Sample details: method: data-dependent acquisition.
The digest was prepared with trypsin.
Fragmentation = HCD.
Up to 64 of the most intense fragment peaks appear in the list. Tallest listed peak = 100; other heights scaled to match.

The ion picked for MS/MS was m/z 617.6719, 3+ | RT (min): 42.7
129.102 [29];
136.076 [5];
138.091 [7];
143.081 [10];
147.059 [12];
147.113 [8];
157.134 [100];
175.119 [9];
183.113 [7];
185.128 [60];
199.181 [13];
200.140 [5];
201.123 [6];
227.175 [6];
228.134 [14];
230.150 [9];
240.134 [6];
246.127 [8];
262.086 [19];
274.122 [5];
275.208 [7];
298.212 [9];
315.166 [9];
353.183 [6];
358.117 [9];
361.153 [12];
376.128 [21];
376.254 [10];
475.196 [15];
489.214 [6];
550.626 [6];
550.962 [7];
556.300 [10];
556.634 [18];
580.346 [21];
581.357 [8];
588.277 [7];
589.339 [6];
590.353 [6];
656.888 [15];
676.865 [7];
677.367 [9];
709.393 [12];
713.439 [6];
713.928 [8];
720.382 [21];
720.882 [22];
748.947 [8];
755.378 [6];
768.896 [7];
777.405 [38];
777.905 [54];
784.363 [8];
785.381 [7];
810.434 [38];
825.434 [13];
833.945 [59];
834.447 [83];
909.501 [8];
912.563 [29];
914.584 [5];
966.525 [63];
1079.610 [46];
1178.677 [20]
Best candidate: ALLNSM(+57.02)VVGVTEGFTKK
Certainty: favoured, 75%
Neutral mass: 1849.994 Da
Peak assignments:
147.113 y1 +K
275.208 y2 +K
376.254 y3 +T
580.346 y5 +GF
709.393 y6 +E
810.434 y7 +T
909.501 y8 +V
966.525 y9 +G
676.865 y12++ +M(+57.02)VV
720.382 y13++ +S
777.405 y14++ +N
833.945 y15++ +L
556.300 y15+++
185.128 b2 +AL
298.212 b3 +L
129.102 y1-H2O
768.896 y14-NH3++
825.434 y15-NH3++
157.134 a2
183.113 int(VT-H2O)
199.181 int(LL-CO)
200.140 int(LN-CO)
201.123 int(VT)
227.175 int(LL)
228.134 int(LN)
230.150 int(TK)
315.166 int(LNS)
489.214 int(NSM(+57.02)V)
556.634 y15+++ M+1
677.367 y12++ M+1
720.882 y13++ M+1
777.905 y14++ M+1
834.447 y15++ M+1